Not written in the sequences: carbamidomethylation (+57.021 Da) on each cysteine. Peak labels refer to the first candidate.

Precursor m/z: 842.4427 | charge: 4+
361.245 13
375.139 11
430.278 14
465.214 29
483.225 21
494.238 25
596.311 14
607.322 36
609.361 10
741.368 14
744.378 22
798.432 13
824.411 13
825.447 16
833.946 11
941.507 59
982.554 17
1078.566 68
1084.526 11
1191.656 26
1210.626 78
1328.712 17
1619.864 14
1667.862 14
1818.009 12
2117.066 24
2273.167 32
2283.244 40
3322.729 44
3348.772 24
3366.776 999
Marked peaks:
  1084.526 y10
  2117.066 y21
  2273.167 y22
  1818.009 b19
  2283.244 b23
  3366.776 precursor
Best match: TVALGQVRPGDRPAGATAVPRPDEVSTATYGTR [0.60]; else none of these [0.40]

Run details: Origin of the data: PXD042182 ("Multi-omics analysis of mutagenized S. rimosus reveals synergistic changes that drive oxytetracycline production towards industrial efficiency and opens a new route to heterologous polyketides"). Origin (species): Streptomyces rimosus subsp. rimosus. Protease used: trypsin. Note that the instrument was Q Exactive HF. These are deconvoluted peaks, so an ion of higher charge, the precursor included, can appear at its 1+ m/z.